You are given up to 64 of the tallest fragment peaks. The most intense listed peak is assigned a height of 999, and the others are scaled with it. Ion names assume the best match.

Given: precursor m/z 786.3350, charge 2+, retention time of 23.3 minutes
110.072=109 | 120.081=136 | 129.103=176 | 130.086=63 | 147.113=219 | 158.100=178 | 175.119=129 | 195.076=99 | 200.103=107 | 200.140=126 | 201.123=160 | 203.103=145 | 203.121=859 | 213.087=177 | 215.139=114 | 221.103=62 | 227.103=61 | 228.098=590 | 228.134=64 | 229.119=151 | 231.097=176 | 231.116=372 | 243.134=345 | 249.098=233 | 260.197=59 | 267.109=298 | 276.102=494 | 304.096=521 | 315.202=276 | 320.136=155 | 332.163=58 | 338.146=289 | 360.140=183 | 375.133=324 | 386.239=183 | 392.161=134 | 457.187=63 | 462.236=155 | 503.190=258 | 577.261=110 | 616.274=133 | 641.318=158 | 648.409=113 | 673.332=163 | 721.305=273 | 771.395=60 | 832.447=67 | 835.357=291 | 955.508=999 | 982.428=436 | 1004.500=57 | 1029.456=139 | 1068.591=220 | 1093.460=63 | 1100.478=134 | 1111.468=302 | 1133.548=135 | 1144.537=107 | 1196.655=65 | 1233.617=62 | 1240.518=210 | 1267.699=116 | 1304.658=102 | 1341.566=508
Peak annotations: {"F immonium": 120.081, "y1-18": 129.103, "y1-17": 130.086, "y1": 147.113, "a2": 203.121, "b2": 231.116, "b3": 332.163, "int TEE": 360.140, "y3": 462.236, "y4": 577.261, "y7": 835.357, "y8": 982.428, "y9-18": 1093.460, "y9": 1111.468, "y10": 1240.518, "y11": 1341.566}
Plausible peptides:
1. MVTEEFNGSDWEK [firm]
Formula: C68H98N16O25S | Precursor mass error: -3.5 ppm | Matched intensity: 31% | Bonds covered: 8 of 12 | Protein match: Centromere protein V (CENPV, Q7Z7K6) | Taxon: Homo sapiens | Residues the ladder does not order: M1-V2, N7-S9, W11-E12

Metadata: Taxonomy: Homo sapiens. Conditions of this sample: run type: fraction series; strain: Hep3B; material: cells; health: hepatocellular carcinoma; method: Q Exactive, data-dependent LC-MS/MS; fraction: fraction 21. Fragment ions were generated by HCD.